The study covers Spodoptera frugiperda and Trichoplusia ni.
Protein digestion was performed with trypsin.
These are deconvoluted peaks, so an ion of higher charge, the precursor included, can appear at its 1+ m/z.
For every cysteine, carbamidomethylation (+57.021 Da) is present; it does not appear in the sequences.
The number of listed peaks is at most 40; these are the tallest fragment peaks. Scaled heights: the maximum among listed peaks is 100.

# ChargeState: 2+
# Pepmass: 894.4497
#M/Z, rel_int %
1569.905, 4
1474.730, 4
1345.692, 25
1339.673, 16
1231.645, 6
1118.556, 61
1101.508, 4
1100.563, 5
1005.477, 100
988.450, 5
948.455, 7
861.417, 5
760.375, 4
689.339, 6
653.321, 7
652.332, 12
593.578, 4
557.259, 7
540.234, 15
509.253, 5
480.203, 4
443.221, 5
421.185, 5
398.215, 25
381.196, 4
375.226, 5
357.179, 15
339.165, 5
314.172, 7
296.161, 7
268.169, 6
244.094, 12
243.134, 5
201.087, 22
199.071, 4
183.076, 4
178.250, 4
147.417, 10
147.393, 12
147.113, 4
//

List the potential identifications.
EAIENLIGSTAYQHNK, confident, 99%

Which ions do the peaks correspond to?
ion	m/z
y1	147.11
b2-18	183.08
b2	201.09
int(IE)	243.13
int(EN)	244.09
b3-18	296.16
b3	314.17
int(IEN-18)	339.17
int(IEN)	357.18
y3	398.22
y4-17	509.25
b5-17	540.23
b5	557.26
b6-18	652.33
b6-17	653.32
y5	689.34
y6	760.38
y7	861.42
y8	948.46
y9-17	988.45
y9	1005.48
y10	1118.56
y11	1231.65
y12	1345.69
y13	1474.73

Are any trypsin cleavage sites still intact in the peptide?
None.

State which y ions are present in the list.
y1, y3, y5, y6, y7, y8, y9, y10, y11, y12 and y13.

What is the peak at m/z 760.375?
Peak m/z 760.375 -> y6: the last 6 residues (AYQHNK), charge 1+.